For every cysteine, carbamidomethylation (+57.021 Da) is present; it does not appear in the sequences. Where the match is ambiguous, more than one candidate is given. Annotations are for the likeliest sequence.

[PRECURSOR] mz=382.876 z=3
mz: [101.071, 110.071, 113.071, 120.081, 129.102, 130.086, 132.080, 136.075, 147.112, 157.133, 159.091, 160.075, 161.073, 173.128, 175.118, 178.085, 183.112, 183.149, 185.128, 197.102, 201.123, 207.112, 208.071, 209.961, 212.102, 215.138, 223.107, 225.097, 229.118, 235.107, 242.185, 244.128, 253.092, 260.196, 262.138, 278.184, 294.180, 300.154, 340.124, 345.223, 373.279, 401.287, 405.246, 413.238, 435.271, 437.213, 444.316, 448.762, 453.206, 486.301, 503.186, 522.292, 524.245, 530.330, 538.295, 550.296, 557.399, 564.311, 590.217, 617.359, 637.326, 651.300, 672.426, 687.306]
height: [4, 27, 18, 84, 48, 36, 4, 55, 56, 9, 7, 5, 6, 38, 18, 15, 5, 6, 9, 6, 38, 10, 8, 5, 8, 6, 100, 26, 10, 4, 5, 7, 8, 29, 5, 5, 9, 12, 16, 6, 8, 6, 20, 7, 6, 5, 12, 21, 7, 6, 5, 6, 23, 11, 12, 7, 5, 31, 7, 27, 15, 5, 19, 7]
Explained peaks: 147.112 = y1 +K; 260.196 = y2 +L; 373.279 = y3 +L; 444.316 = y4 +A; 557.399 = y5 +I; 672.426 = y6 +D; 405.246 = y7^2 +H; 448.762 = y8^2 +S; 590.217 = b5; 129.102 = y1-H2O; 130.086 = y1-NH3; 242.185 = y2-H2O; 223.107 = a2; 300.154 = internal DIA; 340.124 = internal SHD; 413.238 = internal DIAL; 437.213 = internal HDIA; 453.206 = internal SHDI; 503.186 = internal YSHD; 110.071 = imm H; 136.075 = imm Y
Proposed sequence: SYSHDIALLK
Assignment confidence: confident
Modified residues: none
Theoretical neutral mass: 1145.6081 Da
Measured neutral mass: 1145.606 Da

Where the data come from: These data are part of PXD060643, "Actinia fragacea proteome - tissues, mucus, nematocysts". Species of origin: Actinia fragacea. The sample: extract: SDT buffer protein extract, trypsin digest. Digestion enzyme: trypsin. Instrument and fragmentation method: Q Exactive HF, HCD.